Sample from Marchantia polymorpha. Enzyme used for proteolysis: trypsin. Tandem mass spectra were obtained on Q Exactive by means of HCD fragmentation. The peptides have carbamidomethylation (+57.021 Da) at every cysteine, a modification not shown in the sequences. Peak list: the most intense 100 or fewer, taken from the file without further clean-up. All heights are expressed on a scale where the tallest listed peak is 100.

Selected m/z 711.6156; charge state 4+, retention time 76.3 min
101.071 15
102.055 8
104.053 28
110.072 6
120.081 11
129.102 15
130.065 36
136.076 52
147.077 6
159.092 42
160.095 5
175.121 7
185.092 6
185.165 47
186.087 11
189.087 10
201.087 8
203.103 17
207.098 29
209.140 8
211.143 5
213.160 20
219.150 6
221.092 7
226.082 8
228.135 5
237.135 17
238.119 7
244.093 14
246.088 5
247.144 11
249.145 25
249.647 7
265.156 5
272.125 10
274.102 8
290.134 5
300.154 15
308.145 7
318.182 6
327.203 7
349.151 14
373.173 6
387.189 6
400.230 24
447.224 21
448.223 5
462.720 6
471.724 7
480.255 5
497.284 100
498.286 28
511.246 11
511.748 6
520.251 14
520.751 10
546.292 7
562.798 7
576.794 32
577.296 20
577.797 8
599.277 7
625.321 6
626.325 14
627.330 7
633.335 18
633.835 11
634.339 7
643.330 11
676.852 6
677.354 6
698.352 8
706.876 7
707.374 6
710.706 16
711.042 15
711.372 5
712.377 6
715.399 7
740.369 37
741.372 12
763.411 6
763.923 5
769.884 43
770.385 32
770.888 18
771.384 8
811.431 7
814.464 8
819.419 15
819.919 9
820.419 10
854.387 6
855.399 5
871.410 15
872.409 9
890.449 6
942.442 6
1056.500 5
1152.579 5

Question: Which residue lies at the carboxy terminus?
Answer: Arginine, symbol R.

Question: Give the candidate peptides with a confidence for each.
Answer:
  VINEQNISESKVALVYGQMNEPPGAR [99%]

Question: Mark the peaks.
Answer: [(101.071, "imm(Q)"), (102.055, "imm(E)"), (104.053, "imm(M)"), (136.076, "imm(Y)"), (175.121, "y1"), (185.165, "a2"), (213.160, "b2"), (249.145, "y5^2+"), (249.647, "y5^2+ isotope"), (327.203, "b3"), (349.151, "YGQ internal"), (400.230, "y4"), (480.255, "y5-NH3"), (497.284, "y5"), (498.286, "y5 isotope"), (626.325, "y6"), (627.330, "y6 isotope"), (698.352, "b6"), (706.876, "b13^2+"), (707.374, "b13^2+ isotope"), (740.369, "y7"), (741.372, "y7 isotope"), (763.411, "b14^2+"), (811.431, "b7"), (854.387, "y8-NH3"), (871.410, "y8"), (872.409, "y8 isotope")]

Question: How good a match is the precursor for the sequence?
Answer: With a calculated m/z of 711.6144, the error comes to +1.7 ppm.